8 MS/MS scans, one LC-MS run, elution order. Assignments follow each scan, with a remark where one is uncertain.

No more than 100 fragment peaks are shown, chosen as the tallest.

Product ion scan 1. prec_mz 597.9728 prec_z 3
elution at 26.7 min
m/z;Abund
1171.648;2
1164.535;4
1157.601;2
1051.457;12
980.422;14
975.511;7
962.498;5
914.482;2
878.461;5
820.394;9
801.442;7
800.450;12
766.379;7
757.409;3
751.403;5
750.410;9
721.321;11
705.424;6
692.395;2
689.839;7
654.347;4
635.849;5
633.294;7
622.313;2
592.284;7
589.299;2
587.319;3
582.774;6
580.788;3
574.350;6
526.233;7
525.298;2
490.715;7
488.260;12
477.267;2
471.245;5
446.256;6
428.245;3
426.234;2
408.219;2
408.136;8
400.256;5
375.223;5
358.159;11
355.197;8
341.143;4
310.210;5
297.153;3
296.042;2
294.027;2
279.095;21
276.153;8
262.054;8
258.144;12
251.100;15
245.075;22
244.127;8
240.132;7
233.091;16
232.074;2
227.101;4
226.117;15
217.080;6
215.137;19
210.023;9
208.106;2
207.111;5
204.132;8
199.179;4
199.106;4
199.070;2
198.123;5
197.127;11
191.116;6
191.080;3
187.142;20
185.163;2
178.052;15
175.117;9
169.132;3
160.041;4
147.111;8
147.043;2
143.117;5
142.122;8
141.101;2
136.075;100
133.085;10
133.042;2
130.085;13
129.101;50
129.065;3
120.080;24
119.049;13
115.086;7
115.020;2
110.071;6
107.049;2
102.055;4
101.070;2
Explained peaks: 147.111 -> y1 | 276.153 -> y2 | 375.223 -> y3 | 446.256 -> y4 | 574.350 -> y5 | 800.450 -> y7 | 914.482 -> y8 | 1157.601 -> y10 | 635.849 -> y11 2+ | 692.395 -> y12 2+ | 279.095 -> b2 | 408.136 -> b3 | 129.101 -> y1-H2O | 130.085 -> y1-NH3 | 258.144 -> y2-H2O | 428.245 -> y4-H2O | 251.100 -> a2 | 341.143 -> NPE internal | 355.197 -> PEK internal | 358.159 -> DEL internal | 426.234 -> PEKA internal | 525.298 -> PEKAV internal | 102.055 -> imm(E) | 136.075 -> imm(Y)
Suggested sequence: YDELLDKNPEKAVEK as its M+1 isotope
Estimated probability: 99%
Share of listed intensity explained: 38%
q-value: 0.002
Protein: Large ribosomal subunit protein uL13 (rplM, Q53874)
Location: 89-103
Measured neutral mass: 1790.897 Da (M+1 peak)

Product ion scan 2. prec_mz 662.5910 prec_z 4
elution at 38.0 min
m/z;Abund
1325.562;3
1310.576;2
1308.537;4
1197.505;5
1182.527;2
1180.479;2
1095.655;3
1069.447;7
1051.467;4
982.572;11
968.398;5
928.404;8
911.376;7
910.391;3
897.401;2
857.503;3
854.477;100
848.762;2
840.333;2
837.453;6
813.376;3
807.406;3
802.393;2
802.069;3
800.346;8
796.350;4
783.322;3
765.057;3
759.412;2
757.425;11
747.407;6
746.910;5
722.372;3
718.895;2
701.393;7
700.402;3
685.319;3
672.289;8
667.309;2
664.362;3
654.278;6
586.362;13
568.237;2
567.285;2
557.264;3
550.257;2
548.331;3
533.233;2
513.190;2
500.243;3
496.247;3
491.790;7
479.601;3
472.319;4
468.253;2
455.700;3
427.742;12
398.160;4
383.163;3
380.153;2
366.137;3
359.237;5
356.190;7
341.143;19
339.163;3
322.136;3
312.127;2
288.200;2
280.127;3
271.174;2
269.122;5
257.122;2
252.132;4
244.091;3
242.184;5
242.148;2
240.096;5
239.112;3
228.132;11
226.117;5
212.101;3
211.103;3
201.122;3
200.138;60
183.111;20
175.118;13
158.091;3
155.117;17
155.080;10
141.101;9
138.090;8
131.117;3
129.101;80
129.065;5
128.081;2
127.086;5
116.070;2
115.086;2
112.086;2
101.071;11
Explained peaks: 175.118 -> y1 | 288.200 -> y2 | 359.237 -> y3 | 472.319 -> y4 | 586.362 -> y5 | 700.402 -> y6 | 757.425 -> y7 | 854.477 -> y8 | 427.742 -> y8 2+ | 982.572 -> y9 | 491.790 -> y9 2+ | 1095.655 -> y10 | 548.331 -> y10 2+ | 746.910 -> y15 2+ | 807.406 -> y23 3+ | 228.132 -> b2 | 356.190 -> b3 | 158.091 -> y1-NH3 | 271.174 -> y2-NH3 | 837.453 -> y8-NH3 | 211.103 -> b2-NH3 | 339.163 -> b3-NH3 | 200.138 -> a2 | 127.086 -> GP-CO internal | 129.065 -> GA internal | 155.080 -> GP internal | 212.101 -> GPG internal | 226.117 -> PGA internal | 242.148 -> LQ internal | 242.184 -> IK internal | 244.091 -> GAD internal | 257.122 -> QQ internal | 269.122 -> PGN internal | 341.143 -> PGAD internal | 383.163 -> PGNN internal | 496.247 -> PGNNL internal | 500.243 -> DRVE internal | 567.285 -> PGNNLA internal | 101.071 -> imm(Q) | 112.086 -> imm(R-NH3) | 747.407 -> y15 2+ M+1
Suggested sequence: NLQQGDRVEN(deam)GPGADIKPGNNLALR
Estimated probability: 40%
Not ruled out: NLQQ(deam)GDRVENGPGADIKPGNNLALR (prob. 30%); NLQQGDR(cit)VENGPGADIKPGNNLALR (prob. 20%)
Localization is not certain.
Protein: Large ribosomal subunit protein uL2 (rplB, Q9L0D7)
Location: 110-134
Measured neutral mass: 2646.335 Da

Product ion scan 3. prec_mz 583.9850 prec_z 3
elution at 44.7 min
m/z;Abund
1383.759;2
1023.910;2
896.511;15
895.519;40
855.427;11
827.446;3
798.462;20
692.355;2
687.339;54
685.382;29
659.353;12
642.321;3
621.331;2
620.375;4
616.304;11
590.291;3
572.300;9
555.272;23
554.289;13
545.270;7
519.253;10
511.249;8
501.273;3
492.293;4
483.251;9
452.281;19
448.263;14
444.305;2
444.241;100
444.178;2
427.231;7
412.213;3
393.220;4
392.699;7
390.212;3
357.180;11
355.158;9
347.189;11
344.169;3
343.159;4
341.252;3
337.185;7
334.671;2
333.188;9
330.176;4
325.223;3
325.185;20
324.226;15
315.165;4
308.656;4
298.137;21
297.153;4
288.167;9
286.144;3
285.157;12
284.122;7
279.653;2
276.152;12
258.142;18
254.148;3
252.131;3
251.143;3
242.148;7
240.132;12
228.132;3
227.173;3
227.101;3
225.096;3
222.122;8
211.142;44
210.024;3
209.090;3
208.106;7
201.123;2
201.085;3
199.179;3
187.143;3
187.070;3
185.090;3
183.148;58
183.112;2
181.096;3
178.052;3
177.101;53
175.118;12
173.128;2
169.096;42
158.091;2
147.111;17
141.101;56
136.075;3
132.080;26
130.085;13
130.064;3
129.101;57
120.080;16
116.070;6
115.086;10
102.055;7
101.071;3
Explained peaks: 147.111 -> y1 | 276.152 -> y2 | 347.189 -> y3 | 444.241 -> y4 | 572.300 -> y5 | 685.382 -> y6 | 798.462 -> y7 | 895.519 -> y8 | 448.263 -> y8 2+ | 333.188 -> b2 | 390.212 -> b3 | 519.253 -> b4 | 616.304 -> b5 | 308.656 -> b5 2+ | 687.339 -> b6 | 344.169 -> b6 2+ | 392.699 -> b7 2+ | 855.427 -> b8 | 129.101 -> y1-H2O | 130.085 -> y1-NH3 | 258.142 -> y2-H2O | 130.064 -> y2-NH3 2+ | 554.289 -> y5-H2O | 555.272 -> y5-NH3 | 158.091 -> b2-H2O 2+ | 177.101 -> a1 | 141.101 -> PA-CO internal | 169.096 -> PA internal | 183.148 -> PL-CO internal | 187.070 -> GE internal | 199.179 -> LL-CO internal | 201.085 -> AE internal | 209.090 -> EP-H2O internal | 211.142 -> PL internal | 227.101 -> EP internal | 227.173 -> LL internal | 240.132 -> APA internal | 242.148 -> LQ internal | 284.122 -> GEP internal | 297.153 -> QPA internal | 298.137 -> EPA internal | 315.165 -> KGE internal | 324.226 -> PLL internal | 337.185 -> PAPA internal | 355.158 -> GEPA internal | 412.213 -> KGEP internal | 452.281 -> PLLQ internal | 620.375 -> PAPLLQ internal | 101.071 -> imm(Q) | 102.055 -> imm(E) | 120.080 -> imm(F)
Suggested sequence: (cam)-FKGEPAPAPLLQPAEK
Estimated probability: 55%
Not ruled out: FK(cam)GEPAPAPLLQPAEK (prob. 20%); something unlisted (prob. 25%)
Localization is not certain.
Measured neutral mass: 1748.933 Da

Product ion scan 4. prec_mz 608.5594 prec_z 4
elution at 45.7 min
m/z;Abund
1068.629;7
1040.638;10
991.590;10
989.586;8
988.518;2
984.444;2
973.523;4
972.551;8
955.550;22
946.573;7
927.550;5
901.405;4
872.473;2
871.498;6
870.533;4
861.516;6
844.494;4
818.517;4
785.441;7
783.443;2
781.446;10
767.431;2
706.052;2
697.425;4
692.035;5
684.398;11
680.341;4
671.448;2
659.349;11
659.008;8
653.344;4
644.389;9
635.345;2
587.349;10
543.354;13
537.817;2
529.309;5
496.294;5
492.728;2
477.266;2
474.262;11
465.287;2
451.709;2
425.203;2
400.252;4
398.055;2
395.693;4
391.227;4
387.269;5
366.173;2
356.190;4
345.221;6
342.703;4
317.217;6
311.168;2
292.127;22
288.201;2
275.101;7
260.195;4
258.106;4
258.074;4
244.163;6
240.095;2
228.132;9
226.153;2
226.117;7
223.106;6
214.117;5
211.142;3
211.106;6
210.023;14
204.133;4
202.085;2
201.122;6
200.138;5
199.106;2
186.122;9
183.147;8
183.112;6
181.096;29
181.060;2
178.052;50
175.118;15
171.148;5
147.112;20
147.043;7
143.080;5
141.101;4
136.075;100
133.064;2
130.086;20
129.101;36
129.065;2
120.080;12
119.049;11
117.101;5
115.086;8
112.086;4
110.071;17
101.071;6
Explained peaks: 147.112 -> y1 | 244.163 -> y2 | 644.389 -> y5 | 781.446 -> y6 | 391.227 -> y6 2+ | 991.590 -> y8 | 496.294 -> y8 2+ | 680.341 -> y17 3+ | 292.127 -> b2 | 129.101 -> y1-H2O | 130.086 -> y1-NH3 | 226.153 -> y2-H2O | 275.101 -> b2-NH3 | 425.203 -> HMR internal | 101.071 -> imm(Q) | 110.071 -> imm(H) | 112.086 -> imm(R-NH3) | 120.080 -> imm(F) | 136.075 -> imm(Y)
Suggested sequence: YQVPERFEGGQM(ox)PLHMRLPK as its M+2 isotope
Estimated probability: 90%
Share of listed intensity explained: 37%
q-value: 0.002
Protein: Large ribosomal subunit protein uL15 (rplO, P46787)
Location: 47-66
Measured neutral mass: 2430.208 Da (M+2 peak)

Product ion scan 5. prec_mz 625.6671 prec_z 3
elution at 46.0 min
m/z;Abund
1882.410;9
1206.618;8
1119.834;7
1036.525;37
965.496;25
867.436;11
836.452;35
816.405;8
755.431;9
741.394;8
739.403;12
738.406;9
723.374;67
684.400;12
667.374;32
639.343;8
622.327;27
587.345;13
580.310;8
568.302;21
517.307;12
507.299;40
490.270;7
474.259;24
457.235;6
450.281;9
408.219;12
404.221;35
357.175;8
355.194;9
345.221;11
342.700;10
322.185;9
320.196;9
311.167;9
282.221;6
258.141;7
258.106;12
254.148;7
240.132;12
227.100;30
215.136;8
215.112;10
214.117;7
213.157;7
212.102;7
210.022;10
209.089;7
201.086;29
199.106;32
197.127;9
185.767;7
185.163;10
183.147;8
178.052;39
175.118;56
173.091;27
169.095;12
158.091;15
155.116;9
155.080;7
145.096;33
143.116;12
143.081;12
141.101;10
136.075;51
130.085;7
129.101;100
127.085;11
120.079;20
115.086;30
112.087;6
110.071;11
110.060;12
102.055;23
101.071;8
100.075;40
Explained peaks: 175.118 -> y1 | 322.185 -> y2 | 507.299 -> y3 | 622.327 -> y4 | 723.374 -> y5 | 836.452 -> y6 | 965.496 -> y7 | 1036.525 -> y8 | 568.302 -> y9 2+ | 639.343 -> y11 2+ | 173.091 -> b2 | 158.091 -> y1-NH3 | 490.270 -> y3-NH3 | 155.080 -> b2-H2O | 580.310 -> b6-H2O | 145.096 -> a2 | 214.117 -> AAA internal | 355.194 -> PEK internal | 102.055 -> imm(E) | 112.087 -> imm(R-NH3) | 120.079 -> imm(F)
Suggested sequence: ATPEKAAAVAELTDK(cam)FR
Estimated probability: 75%
Not ruled out: something unlisted (prob. 25%)
Measured neutral mass: 1873.979 Da

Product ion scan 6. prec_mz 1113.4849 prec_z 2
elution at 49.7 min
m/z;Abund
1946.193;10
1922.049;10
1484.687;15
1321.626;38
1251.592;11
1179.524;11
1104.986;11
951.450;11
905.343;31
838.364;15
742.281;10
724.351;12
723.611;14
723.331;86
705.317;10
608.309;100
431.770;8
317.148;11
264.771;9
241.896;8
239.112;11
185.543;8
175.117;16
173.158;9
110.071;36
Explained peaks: 175.117 -> y1 | 608.309 -> y6 | 723.331 -> y7 | 838.364 -> y8 | 951.450 -> y9 | 1321.626 -> y13 | 1484.687 -> y14 | 742.281 -> b6 | 905.343 -> b7 | 705.317 -> y7-H2O | 1104.986 -> p-NH3 2+ | 239.112 -> TH internal | 110.071 -> imm(H)
Suggested sequence: MENETHYAEAVIDN(deam)GAFGTR
Estimated probability: 90%
Share of listed intensity explained: 76%
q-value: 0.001
Protein: Polyribonucleotide nucleotidyltransferase (pnp, Q8CJQ6)
Location: 1-20
Measured neutral mass: 2224.955 Da

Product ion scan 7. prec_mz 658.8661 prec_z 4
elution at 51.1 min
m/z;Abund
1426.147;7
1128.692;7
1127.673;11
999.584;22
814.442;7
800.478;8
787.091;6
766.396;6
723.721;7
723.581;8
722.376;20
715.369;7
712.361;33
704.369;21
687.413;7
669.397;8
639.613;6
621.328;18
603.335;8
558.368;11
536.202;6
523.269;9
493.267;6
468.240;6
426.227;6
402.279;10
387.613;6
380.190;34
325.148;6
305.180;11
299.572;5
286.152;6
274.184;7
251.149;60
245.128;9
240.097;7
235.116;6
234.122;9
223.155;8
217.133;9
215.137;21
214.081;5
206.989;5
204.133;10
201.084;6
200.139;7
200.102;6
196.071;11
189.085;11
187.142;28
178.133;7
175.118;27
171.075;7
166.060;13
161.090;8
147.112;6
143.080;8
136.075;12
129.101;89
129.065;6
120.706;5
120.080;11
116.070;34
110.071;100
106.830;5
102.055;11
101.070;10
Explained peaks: 175.118 -> y1 | 274.184 -> y2 | 402.279 -> y3 | 558.368 -> y5 | 687.413 -> y6 | 999.584 -> y9 | 1127.673 -> y10 | 251.149 -> b2 | 380.190 -> b3 | 493.267 -> b4 | 621.328 -> b5 | 722.376 -> b6 | 669.397 -> y6-H2O | 704.369 -> b6-H2O | 223.155 -> a2 | 187.142 -> TI-CO internal | 200.102 -> QA internal | 200.139 -> KA internal | 215.137 -> TI internal | 101.070 -> imm(Q) | 102.055 -> imm(E) | 110.071 -> imm(H)
Suggested sequence: IHEIQTIEQANQVKAQLEGVKVR as its M+1 isotope
Estimated probability: 95%
Share of listed intensity explained: 49%
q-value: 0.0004
Protein: Large ribosomal subunit protein bL9 (rplI, Q9X8U5)
Location: 56-78
Measured neutral mass: 2631.435 Da (M+1 peak)

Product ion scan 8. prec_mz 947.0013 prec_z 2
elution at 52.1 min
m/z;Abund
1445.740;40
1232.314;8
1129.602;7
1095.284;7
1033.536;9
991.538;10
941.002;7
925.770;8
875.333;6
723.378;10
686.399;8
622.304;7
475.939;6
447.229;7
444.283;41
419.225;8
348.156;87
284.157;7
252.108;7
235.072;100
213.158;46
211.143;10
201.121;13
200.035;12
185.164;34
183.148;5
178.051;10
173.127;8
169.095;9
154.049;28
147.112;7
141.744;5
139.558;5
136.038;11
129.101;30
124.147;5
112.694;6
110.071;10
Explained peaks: 147.112 -> y1 | 1033.536 -> y10 | 1445.740 -> y14 | 723.378 -> y14 2+ | 235.072 -> b2 | 348.156 -> b3 | 447.229 -> b4 | 129.101 -> y1-H2O | 1129.602 -> y11-NH3 | 284.157 -> b3-CH4SO | 419.225 -> a4 | 169.095 -> PA internal | 185.164 -> IV-CO internal | 213.158 -> IV internal | 252.108 -> HN internal | 110.071 -> imm(H)
Suggested sequence: SM(ox)IVPAMLGHTIAVHNGK as its M+1 isotope
Estimated probability: 45%
Not ruled out: something unlisted (prob. 55%)
Measured neutral mass: 1891.988 Da (M+1 peak)

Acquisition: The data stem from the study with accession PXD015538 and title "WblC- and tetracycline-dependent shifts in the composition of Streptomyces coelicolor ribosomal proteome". Origin (species): Streptomyces coelicolor A3(2). Conditions of this sample: strain: A3(2); material: 70S ribosome fraction; genotype: wild type; treatment: untreated. Digestion protease: trypsin. Peptides were fragmented with HCD and the spectra were recorded on Q Exactive.